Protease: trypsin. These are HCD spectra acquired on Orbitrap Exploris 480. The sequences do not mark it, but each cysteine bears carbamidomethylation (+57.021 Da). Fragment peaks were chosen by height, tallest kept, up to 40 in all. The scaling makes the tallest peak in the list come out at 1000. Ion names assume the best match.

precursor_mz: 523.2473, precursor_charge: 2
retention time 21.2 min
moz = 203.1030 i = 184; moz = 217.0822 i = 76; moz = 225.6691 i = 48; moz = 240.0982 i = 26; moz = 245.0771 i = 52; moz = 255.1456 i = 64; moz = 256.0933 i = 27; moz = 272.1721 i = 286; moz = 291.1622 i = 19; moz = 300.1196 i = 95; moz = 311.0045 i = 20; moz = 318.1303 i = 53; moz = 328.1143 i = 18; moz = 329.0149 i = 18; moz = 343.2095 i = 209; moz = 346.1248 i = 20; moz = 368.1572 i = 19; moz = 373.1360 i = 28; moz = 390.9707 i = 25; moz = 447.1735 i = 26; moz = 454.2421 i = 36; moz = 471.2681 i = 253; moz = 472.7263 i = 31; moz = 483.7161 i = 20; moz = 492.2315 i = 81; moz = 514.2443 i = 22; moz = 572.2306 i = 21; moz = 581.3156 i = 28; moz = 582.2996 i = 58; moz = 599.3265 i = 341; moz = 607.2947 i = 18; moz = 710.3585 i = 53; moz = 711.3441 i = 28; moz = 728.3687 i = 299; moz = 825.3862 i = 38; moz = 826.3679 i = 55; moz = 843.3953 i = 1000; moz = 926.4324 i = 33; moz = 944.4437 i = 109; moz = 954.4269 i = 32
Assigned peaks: {"272.1721": "y2", "343.2095": "y3", "471.2681": "y4", "599.3265": "y5", "728.3687": "y6", "843.3953": "y7", "944.4437": "y8", "472.7263": "y8^2+", "203.1030": "b2", "318.1303": "b3", "447.1735": "b4", "255.1456": "y2-NH3", "454.2421": "y4-NH3", "582.2996": "y5-NH3", "710.3585": "y6-H2O", "711.3441": "y6-NH3", "825.3862": "y7-H2O", "826.3679": "y7-NH3", "926.4324": "y8-H2O", "300.1196": "b3-H2O", "514.2443": "p-H2O^2+", "217.0822": "TD internal", "245.0771": "DE internal", "328.1143": "TDE-H2O internal", "346.1248": "TDE internal", "373.1360": "DEQ internal"}
Likeliest peptide: TTDEQQAPR (very high, 99%)
Chemical formula: C41H68N14O18; Precursor error: -3.4 ppm; Share of listed intensity explained: 90%; Backbone bonds with an ion: 7 of 8; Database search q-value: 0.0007; Precursor neutral mass: 1044.480 Da